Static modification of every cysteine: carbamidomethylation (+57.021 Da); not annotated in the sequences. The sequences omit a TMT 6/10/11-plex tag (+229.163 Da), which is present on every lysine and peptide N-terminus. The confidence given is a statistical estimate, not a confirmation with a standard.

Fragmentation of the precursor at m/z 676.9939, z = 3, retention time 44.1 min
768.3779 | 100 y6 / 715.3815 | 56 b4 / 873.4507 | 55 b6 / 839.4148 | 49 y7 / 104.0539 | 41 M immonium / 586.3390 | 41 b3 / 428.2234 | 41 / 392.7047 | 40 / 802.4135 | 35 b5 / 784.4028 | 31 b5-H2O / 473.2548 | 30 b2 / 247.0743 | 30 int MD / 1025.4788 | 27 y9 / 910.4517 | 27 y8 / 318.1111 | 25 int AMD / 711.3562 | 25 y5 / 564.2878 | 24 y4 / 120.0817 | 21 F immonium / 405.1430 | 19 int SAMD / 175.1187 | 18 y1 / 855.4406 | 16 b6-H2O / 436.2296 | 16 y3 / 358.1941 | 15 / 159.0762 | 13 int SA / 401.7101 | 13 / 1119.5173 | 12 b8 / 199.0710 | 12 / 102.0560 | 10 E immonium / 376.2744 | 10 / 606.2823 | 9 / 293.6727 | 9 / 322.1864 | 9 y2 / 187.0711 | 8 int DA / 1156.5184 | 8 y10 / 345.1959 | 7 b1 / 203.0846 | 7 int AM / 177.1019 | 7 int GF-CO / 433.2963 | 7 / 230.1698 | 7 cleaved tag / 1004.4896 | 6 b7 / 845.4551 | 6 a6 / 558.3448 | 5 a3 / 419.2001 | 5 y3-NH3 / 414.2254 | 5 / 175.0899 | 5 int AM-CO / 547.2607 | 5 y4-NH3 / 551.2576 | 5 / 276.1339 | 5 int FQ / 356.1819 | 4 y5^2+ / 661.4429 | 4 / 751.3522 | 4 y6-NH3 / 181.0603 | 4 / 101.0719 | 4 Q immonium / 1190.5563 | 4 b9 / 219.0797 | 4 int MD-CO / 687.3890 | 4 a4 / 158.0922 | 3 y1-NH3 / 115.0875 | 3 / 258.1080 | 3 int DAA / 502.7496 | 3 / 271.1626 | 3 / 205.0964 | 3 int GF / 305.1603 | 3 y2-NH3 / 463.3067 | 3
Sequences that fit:
- DQLESAMDAAGFQNFR (99%)
PTMs: only the fixed ones | Elemental formula: C84[13C]4H134N23[15N]O29S | Precursor mass error: +1.2 ppm | Share of listed intensity explained: 82% | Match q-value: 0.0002

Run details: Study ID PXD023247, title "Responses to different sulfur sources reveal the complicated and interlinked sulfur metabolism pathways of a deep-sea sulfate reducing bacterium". Origin (species): Oceanidesulfovibrio marinus. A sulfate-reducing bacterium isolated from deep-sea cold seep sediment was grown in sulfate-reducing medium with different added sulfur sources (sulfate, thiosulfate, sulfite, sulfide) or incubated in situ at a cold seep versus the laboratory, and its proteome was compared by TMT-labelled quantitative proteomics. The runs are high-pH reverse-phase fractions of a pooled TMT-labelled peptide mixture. Cleaved with trypsin. Data were collected with HCD fragmentation on Q Exactive Plus.